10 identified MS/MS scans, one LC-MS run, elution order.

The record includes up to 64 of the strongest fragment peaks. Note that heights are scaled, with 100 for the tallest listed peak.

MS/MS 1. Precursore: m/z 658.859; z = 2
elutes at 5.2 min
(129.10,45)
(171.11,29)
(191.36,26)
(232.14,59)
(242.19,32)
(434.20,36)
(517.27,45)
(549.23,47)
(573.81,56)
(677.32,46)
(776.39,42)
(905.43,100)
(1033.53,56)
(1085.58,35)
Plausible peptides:
  AVLKEVKDSDGR [0.99]
Modifications: none
Molecular formula: C55H97N17O20
Measured neutral mass: 1315.703 Da
Peaks accounted for:
(129.10,45) "n/a"
(171.11,29) "b2"
(191.36,26) "n/a"
(232.14,59) "y2"
(242.19,32) "internal LK"
(434.20,36) "y4"
(517.27,45) "y9(2+)"
(549.23,47) "n/a"
(573.81,56) "y10(2+)"
(677.32,46) "y6"
(776.39,42) "y7"
(905.43,100) "y8"
(1033.53,56) "y9"
(1085.58,35) "b10"

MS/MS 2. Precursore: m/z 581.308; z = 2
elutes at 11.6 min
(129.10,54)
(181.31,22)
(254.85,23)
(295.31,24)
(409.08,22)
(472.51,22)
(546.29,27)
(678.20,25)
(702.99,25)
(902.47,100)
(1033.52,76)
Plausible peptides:
  KMGADISINGR [0.90]
Modifications: none
Molecular formula: C47H84N16O16S
Measured neutral mass: 1160.601 Da
Peaks accounted for:
(129.10,54) "n/a"
(181.31,22) "n/a"
(254.85,23) "n/a"
(295.31,24) "n/a"
(409.08,22) "n/a"
(472.51,22) "n/a"
(546.29,27) "y5"
(678.20,25) "n/a"
(702.99,25) "n/a"
(902.47,100) "y9"
(1033.52,76) "y10"

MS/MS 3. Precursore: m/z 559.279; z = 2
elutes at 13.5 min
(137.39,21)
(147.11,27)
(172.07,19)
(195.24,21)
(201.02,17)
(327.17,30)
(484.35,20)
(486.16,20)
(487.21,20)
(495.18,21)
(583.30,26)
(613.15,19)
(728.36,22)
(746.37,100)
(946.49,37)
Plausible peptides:
  GNSLYTATYK [0.90]
Modifications: none
Molecular formula: C50H76N12O17
Measured neutral mass: 1116.543 Da
Peaks accounted for:
(137.39,21) "n/a"
(147.11,27) "y1"
(172.07,19) "b2"
(195.24,21) "n/a"
(201.02,17) "n/a"
(327.17,30) "n/a"
(484.35,20) "n/a"
(486.16,20) "n/a"
(487.21,20) "n/a"
(495.18,21) "n/a"
(583.30,26) "n/a"
(613.15,19) "n/a"
(728.36,22) "y6-H2O"
(746.37,100) "y6"
(946.49,37) "y8"

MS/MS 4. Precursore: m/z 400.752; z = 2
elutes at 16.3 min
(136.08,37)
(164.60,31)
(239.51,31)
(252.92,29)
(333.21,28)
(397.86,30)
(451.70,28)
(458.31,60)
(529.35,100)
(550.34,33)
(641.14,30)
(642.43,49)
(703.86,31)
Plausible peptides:
  GTLAAVIR [0.90]
Modifications: none
Molecular formula: C35H65N11O10
Measured neutral mass: 799.489 Da
Peaks accounted for:
(136.08,37) "n/a"
(164.60,31) "n/a"
(239.51,31) "n/a"
(252.92,29) "n/a"
(333.21,28) "n/a"
(397.86,30) "n/a"
(451.70,28) "n/a"
(458.31,60) "y4"
(529.35,100) "y5"
(550.34,33) "n/a"
(641.14,30) "n/a"
(642.43,49) "y6"
(703.86,31) "n/a"

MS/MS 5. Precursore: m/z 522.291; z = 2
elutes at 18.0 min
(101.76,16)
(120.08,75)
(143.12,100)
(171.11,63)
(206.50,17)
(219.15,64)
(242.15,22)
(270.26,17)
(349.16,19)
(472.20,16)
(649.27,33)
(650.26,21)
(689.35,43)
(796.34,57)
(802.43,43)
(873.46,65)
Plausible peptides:
  GIALDENIAK [0.90]
Modifications: none
Molecular formula: C45H78N12O16
Measured neutral mass: 1042.567 Da
Peaks accounted for:
(101.76,16) "n/a"
(120.08,75) "n/a"
(143.12,100) "a2"
(171.11,63) "b2"
(206.50,17) "n/a"
(219.15,64) "n/a"
(242.15,22) "b3"
(270.26,17) "n/a"
(349.16,19) "n/a"
(472.20,16) "internal LDEN"
(649.27,33) "n/a"
(650.26,21) "n/a"
(689.35,43) "y6"
(796.34,57) "n/a"
(802.43,43) "y7"
(873.46,65) "y8"

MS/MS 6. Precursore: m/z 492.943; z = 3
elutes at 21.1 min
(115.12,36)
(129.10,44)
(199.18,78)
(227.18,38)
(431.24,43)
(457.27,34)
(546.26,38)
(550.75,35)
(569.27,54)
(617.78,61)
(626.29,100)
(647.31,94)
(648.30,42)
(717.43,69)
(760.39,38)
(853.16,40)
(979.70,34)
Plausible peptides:
  KTQLFVITDNAAR [0.90]
Modifications: none
Molecular formula: C65H109N19O20
Measured neutral mass: 1475.807 Da
Peaks accounted for:
(115.12,36) "n/a"
(129.10,44) "n/a"
(199.18,78) "n/a"
(227.18,38) "n/a"
(431.24,43) "y4"
(457.27,34) "n/a"
(546.26,38) "y5"
(550.75,35) "n/a"
(569.27,54) "n/a"
(617.78,61) "n/a"
(626.29,100) "n/a"
(647.31,94) "y6"
(648.30,42) "n/a"
(717.43,69) "b6"
(760.39,38) "y7"
(853.16,40) "n/a"
(979.70,34) "n/a"

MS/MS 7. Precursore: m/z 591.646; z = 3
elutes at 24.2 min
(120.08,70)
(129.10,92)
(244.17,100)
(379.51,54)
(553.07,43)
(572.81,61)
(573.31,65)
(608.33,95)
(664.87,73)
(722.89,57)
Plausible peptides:
  ESLDLASGEKSAIDLPK [0.90]
Modifications: none
Molecular formula: C76H129N19O29
Measured neutral mass: 1771.916 Da
Peaks accounted for:
(120.08,70) "n/a"
(129.10,92) "y1-H2O"
(244.17,100) "y2"
(379.51,54) "n/a"
(553.07,43) "n/a"
(572.81,61) "y11(2+)"
(573.31,65) "y11(2+) 13C"
(608.33,95) "y12(2+)"
(664.87,73) "y13(2+)"
(722.89,57) "n/a"

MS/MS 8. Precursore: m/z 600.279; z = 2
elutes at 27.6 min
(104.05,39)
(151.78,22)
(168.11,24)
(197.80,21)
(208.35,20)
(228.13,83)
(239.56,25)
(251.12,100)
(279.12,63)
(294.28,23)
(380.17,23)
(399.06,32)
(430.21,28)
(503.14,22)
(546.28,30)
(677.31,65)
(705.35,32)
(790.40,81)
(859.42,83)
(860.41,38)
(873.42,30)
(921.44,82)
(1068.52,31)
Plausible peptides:
  MFMLMAHYR [0.99]
Modifications: none
Molecular formula: C54H82N14O11S3
Measured neutral mass: 1198.543 Da
Peaks accounted for:
(104.05,39) "imm. M"
(151.78,22) "n/a"
(168.11,24) "n/a"
(197.80,21) "n/a"
(208.35,20) "n/a"
(228.13,83) "n/a"
(239.56,25) "n/a"
(251.12,100) "a2"
(279.12,63) "b2"
(294.28,23) "n/a"
(380.17,23) "n/a"
(399.06,32) "n/a"
(430.21,28) "n/a"
(503.14,22) "n/a"
(546.28,30) "y4"
(677.31,65) "y5"
(705.35,32) "n/a"
(790.40,81) "y6"
(859.42,83) "n/a"
(860.41,38) "n/a"
(873.42,30) "n/a"
(921.44,82) "y7"
(1068.52,31) "y8"

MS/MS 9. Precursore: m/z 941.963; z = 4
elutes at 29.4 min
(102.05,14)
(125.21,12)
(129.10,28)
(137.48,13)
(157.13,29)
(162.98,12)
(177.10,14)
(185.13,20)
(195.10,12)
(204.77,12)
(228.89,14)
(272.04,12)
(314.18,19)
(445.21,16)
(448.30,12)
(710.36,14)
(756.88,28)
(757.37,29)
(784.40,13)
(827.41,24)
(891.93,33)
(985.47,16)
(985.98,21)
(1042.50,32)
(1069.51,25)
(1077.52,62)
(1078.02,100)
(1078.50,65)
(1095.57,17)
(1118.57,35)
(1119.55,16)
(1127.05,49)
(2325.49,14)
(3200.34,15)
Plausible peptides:
  ALEMKPLETQENQVANWEYATTVPVKDDRM[+15.9949]NK [0.90]
Modifications: oxidation on M30
Molecular formula: C162H258N44O55S2
Measured neutral mass: 3763.823 Da
Peaks accounted for:
(102.05,14) "imm. E"
(125.21,12) "n/a"
(129.10,28) "y1-H2O"
(137.48,13) "n/a"
(157.13,29) "a2"
(162.98,12) "n/a"
(177.10,14) "n/a"
(185.13,20) "b2"
(195.10,12) "n/a"
(204.77,12) "n/a"
(228.89,14) "n/a"
(272.04,12) "n/a"
(314.18,19) "b3"
(445.21,16) "b4"
(448.30,12) "n/a"
(710.36,14) "y12(2+)"
(756.88,28) "b13(2+)"
(757.37,29) "n/a"
(784.40,13) "n/a"
(827.41,24) "y14(2+)"
(891.93,33) "y15(2+)"
(985.47,16) "n/a"
(985.98,21) "n/a"
(1042.50,32) "n/a"
(1069.51,25) "n/a"
(1077.52,62) "y18(2+)"
(1078.02,100) "y18(2+) 13C"
(1078.50,65) "n/a"
(1095.57,17) "n/a"
(1118.57,35) "y9"
(1119.55,16) "n/a"
(1127.05,49) "y19(2+)"
(2325.49,14) "n/a"
(3200.34,15) "n/a"

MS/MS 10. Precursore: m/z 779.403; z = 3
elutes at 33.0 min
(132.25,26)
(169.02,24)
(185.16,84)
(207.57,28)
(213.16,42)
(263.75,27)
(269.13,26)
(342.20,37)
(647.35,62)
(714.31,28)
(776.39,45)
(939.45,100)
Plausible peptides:
  VLEVNGDKAMVQLYESSQGLR [0.90]
Modifications: none
Molecular formula: C100H166N28O34S
Measured neutral mass: 2335.187 Da
Peaks accounted for:
(132.25,26) "n/a"
(169.02,24) "n/a"
(185.16,84) "a2"
(207.57,28) "n/a"
(213.16,42) "b2"
(263.75,27) "n/a"
(269.13,26) "n/a"
(342.20,37) "b3"
(647.35,62) "y6"
(714.31,28) "n/a"
(776.39,45) "y7"
(939.45,100) "y8"

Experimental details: The sample originates from Eubacterium maltosivorans. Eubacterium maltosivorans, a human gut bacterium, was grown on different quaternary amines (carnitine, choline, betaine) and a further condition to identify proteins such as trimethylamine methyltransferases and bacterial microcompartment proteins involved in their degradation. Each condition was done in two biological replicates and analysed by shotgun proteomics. The sample: material: cells; medium: basal medium with 2.5 g/L peptone and 2.5 g/L yeast extract; time: late exponential phase. Protease for the digest: trypsin. Fragment spectra were generated by HCD and measured on Orbitrap Exploris 480.